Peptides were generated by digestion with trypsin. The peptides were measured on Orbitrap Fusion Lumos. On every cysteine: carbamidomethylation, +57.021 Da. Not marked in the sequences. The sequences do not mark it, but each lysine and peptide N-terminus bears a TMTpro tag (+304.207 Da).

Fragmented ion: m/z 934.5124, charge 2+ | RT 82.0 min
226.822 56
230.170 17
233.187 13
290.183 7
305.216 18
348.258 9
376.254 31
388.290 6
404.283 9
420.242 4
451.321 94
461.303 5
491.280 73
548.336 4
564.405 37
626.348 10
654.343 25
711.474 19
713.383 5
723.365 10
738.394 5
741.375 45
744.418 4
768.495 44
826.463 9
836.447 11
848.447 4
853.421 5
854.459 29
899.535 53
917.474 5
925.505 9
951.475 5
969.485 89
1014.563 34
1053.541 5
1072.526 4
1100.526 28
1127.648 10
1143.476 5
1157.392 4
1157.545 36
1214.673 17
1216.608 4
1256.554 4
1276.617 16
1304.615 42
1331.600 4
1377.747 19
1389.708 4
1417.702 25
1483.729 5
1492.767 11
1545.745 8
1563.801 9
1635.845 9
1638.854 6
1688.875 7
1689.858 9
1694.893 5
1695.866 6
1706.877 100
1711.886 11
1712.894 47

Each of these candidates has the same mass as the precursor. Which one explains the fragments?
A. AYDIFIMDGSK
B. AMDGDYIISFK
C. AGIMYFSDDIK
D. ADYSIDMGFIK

Which one? D, ADYSIDMGFIK.

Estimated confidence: 99%
Fragment matches:
305.22 intact tag
348.26 a1
376.25 b1
451.32 y1
491.28 b2
564.41 y2
626.35 a3
654.34 b3
711.47 y3
713.38 a4
723.37 b4-18
741.38 b4
768.50 y4
826.46 a5
836.45 b5-18
854.46 b5
899.54 y5
925.51 p-18^2
951.48 b6-18
969.49 b6
1014.56 y6
1072.53 a7
1100.53 b7
1127.65 y7
1157.55 b8
1214.67 y8
1276.62 a9
1304.62 b9
1377.75 y9
1389.71 a10
1417.70 b10
1492.77 y10